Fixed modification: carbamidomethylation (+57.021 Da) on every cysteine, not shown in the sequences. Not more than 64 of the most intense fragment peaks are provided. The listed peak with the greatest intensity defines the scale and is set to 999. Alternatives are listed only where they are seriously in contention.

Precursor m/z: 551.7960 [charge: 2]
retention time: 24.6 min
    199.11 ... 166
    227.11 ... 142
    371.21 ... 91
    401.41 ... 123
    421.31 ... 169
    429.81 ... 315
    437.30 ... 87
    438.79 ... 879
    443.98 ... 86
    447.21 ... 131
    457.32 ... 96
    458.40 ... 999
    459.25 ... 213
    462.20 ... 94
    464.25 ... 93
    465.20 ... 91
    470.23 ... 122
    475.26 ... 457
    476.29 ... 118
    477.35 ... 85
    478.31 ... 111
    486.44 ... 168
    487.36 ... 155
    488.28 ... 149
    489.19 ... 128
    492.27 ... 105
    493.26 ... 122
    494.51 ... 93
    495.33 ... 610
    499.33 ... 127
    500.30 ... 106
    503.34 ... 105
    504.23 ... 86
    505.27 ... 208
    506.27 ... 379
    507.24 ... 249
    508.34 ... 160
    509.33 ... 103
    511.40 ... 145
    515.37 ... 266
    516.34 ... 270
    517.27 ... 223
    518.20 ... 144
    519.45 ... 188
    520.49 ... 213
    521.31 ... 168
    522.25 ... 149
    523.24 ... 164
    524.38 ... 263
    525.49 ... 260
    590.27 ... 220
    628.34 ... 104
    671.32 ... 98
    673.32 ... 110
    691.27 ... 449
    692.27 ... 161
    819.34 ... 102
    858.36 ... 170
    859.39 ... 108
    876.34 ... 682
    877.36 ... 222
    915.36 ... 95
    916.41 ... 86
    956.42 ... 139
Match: LLGQTDGRDK (0.99)
Mods: none; Formula: C45H79N15O17; Calculated monoisotopic mass: 1101.5778 Da; Explained intensity: 37%; Protein match: Glycosomal membrane protein (TCDM_14211, V5BEE7)
Assigned peaks: 475.26 y4; 590.27 y5; 691.27 y6; 819.34 y7; 876.34 y8; 438.79 y8^2; 227.11 b2; 628.34 b6; 956.42 b9; 429.81 y8-18^2; 199.11 a2; 495.33 y9^2 or b5-18; 476.29 y4 iso1; 692.27 y6 iso1; 877.36 y8 iso1

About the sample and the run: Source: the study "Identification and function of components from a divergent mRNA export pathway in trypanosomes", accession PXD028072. Sample: Trypanosoma cruzi Dm28c. Proteolytic enzyme: trypsin. Instrument: LTQ Orbitrap XL ETD. Fragment masses are of low resolution, good to about 0.5 m/z.